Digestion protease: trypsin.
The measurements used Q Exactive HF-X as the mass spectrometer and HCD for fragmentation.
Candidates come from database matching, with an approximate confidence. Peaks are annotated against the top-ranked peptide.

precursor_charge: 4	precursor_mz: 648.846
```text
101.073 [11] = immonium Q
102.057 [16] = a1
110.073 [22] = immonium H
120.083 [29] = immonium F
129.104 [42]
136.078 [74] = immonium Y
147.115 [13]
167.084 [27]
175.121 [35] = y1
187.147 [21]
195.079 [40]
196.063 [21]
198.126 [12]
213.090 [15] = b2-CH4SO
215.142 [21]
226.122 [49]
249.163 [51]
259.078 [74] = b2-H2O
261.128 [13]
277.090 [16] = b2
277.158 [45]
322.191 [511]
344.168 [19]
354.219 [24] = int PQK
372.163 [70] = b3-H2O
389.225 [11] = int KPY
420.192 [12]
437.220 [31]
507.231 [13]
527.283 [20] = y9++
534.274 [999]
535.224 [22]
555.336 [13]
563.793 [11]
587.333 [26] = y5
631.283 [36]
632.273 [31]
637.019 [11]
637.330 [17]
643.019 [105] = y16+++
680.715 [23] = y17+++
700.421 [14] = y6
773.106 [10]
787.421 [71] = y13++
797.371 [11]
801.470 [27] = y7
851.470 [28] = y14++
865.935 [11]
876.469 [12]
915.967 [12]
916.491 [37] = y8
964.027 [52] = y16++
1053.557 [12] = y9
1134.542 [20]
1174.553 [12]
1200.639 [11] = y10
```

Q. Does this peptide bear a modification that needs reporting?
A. Yes, this peptide carries oxidation on M2.

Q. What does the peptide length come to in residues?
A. 21 residues in total.

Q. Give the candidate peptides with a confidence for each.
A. EM(ox)LYIPQKPYLFHDTLANNIR (confidence 99%)